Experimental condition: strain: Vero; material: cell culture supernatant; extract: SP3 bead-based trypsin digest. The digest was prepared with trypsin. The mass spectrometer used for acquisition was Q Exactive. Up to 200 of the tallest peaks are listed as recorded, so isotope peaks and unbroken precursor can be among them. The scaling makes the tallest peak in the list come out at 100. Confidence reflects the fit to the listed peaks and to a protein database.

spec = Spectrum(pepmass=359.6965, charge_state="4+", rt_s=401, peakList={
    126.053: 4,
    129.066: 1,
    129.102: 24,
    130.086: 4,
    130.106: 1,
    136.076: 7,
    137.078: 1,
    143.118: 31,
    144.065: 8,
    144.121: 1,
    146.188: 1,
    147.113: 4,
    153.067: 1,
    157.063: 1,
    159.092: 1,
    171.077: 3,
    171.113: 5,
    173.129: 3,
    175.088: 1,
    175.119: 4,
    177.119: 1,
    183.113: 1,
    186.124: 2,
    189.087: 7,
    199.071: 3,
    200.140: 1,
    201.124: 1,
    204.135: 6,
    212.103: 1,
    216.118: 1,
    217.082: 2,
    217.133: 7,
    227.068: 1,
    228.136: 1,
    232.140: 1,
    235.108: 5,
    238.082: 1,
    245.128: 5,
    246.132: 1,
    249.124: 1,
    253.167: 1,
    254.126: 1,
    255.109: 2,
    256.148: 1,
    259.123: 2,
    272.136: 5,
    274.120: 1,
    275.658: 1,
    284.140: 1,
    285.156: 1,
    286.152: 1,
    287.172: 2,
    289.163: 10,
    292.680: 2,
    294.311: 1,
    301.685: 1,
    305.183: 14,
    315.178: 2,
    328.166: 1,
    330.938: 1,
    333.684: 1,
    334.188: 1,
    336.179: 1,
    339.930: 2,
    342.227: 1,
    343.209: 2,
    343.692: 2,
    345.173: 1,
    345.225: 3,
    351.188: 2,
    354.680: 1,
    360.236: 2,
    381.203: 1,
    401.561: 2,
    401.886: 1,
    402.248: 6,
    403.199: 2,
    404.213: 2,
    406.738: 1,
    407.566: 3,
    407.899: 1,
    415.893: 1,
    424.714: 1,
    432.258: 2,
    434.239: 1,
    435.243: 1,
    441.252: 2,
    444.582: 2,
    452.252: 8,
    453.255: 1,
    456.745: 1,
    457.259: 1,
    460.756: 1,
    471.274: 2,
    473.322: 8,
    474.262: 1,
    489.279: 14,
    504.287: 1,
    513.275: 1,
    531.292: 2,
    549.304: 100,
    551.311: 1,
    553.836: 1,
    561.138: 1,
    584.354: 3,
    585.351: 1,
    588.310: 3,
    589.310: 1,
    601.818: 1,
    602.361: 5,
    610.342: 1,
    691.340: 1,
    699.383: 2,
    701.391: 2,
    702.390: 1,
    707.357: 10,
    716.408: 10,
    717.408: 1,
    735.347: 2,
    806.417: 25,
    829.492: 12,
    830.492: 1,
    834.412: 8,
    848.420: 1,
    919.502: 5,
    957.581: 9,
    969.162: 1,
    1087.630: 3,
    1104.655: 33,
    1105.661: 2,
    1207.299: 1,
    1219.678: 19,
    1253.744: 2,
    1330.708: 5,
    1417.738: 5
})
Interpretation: DTDFKLNELRGK
Chance of being right: 90%
PTMs: none
Formula: C62H102N18O21
Monoisotopic mass: 1434.7467 Da
Explained intensity: 31%
Bond coverage: 10 of 11
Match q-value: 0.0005
Source protein: Serotransferrin (TF, Q29443)
Position in protein: 122-133
Measured neutral mass: 1434.757 Da
Residues whose order the peaks leave open: L9-R10
Labelled peaks: y_1-H2O = 129.102, y_1-NH3 = 130.086, y_1-H2O isotope = 130.106, y_1 = 147.113, y_2-H2O = 186.124, a_2 = 189.087, b_2-H2O = 199.071, y_2 = 204.135, b_2 = 217.082, y_5-H2O++ = 292.680, y_5++ = 301.685, y_11++++ = 330.938, y_3-H2O = 342.227, y_3-NH3 = 343.209, y_7-NH3++ = 406.738, y_4 = 473.322, internal-NELR = 513.275, y_5-H2O = 584.354, y_5 = 602.361, y_10++ = 610.342, y_6-NH3 = 699.383, y_6 = 716.408, y_6 isotope = 717.408, y_7 = 829.492, y_7 isotope = 830.492, b_7 = 834.412, y_8 = 957.581, y_9-NH3 = 1087.630, y_9 = 1104.655, y_9 isotope = 1105.661, y_10 = 1219.678